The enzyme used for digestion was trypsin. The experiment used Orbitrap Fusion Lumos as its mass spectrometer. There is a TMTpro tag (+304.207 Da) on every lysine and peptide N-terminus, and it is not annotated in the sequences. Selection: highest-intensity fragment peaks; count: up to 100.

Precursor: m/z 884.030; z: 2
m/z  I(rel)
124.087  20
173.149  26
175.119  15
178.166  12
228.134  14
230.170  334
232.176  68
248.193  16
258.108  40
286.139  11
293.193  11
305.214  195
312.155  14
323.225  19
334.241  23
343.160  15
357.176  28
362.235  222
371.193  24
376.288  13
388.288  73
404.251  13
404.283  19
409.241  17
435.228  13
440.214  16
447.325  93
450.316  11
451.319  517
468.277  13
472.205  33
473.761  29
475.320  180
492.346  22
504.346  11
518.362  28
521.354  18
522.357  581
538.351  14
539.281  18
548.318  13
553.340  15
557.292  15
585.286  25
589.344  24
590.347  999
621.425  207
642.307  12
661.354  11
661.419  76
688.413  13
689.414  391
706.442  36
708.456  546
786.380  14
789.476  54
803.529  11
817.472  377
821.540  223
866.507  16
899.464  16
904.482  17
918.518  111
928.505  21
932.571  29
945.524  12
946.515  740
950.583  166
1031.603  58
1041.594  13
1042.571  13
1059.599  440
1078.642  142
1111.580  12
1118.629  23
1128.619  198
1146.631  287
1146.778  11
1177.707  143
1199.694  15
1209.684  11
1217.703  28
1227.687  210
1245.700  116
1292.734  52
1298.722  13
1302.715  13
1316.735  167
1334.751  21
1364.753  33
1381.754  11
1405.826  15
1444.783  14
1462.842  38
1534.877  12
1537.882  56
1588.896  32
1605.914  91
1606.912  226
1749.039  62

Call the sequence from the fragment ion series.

Precursor neutral mass is 1766.045 Da (m/z 884.030, charge state 2+).

From a start of water plus a proton (19.018), the y ions read from the C-terminal end:
y1 451.319: +432.301 = K(+304.21)
y2 522.357: +71.038 = A
y3 621.425: +99.068 = V
y4 708.456: +87.031 = S
y5 821.540: +113.084 = L/I
y6 950.583: +129.043 = E
y7 1078.642: +128.059 = Q
y8 1177.707: +99.065 = V
y9 1292.734: +115.027 = D
y10 1405.826: +113.092 = L/I
From the last y ion up to MH+: 361.23 = G with the terminal +304.21

b series, read from the N-terminus, starting from a proton (1.007):
b1 362.235: +361.228 = G with the terminal +304.21
b2 475.320: +113.085 = L/I
b3 590.347: +115.027 = D
b4 689.414: +99.067 = V
b5 817.472: +128.058 = Q
b6 946.515: +129.043 = E
b7 1059.599: +113.084 = L/I
b8 1146.631: +87.032 = S
b9 1245.700: +99.069 = V
b10 1316.735: +71.035 = A
Gap between the last b ion and the whole peptide (MH+, less water): 432.31 = K(+304.21)

For the matched peptide, GLDVQEISVAK, the calculated mass is 1766.043 Da. Caveat: nothing in these steps tells L from I.

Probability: 99%
Ion assignments: 228.13: internal-VQ | 258.11: internal-QE | 305.21: cleaved tag | 334.24: a1 | 343.16: internal-DVQ | 357.18: internal-VQE | 362.24: b1 | 371.19: internal-QEI | 447.33: a2 | 451.32: y1 | 472.21: internal-DVQE | 475.32: b2 | 504.35: y2-H2O | 522.36: y2 | 590.35: b3 | 621.43: y3 | 661.42: a4 | 689.41: b4 | 708.46: y4 | 789.48: a5 | 803.53: y5-H2O | 817.47: b5 | 821.54: y5 | 918.52: a6 | 928.51: b6-H2O | 932.57: y6-H2O | 946.52: b6 | 950.58: y6 | 1031.60: a7 | 1041.59: b7-H2O | 1042.57: b7-NH3 | 1059.60: b7 | 1078.64: y7 | 1118.63: a8 | 1128.62: b8-H2O | 1146.63: b8 | 1177.71: y8 | 1217.70: a9 | 1227.69: b9-H2O | 1245.70: b9 | 1292.73: y9 | 1298.72: b10-H2O | 1316.74: b10 | 1405.83: y10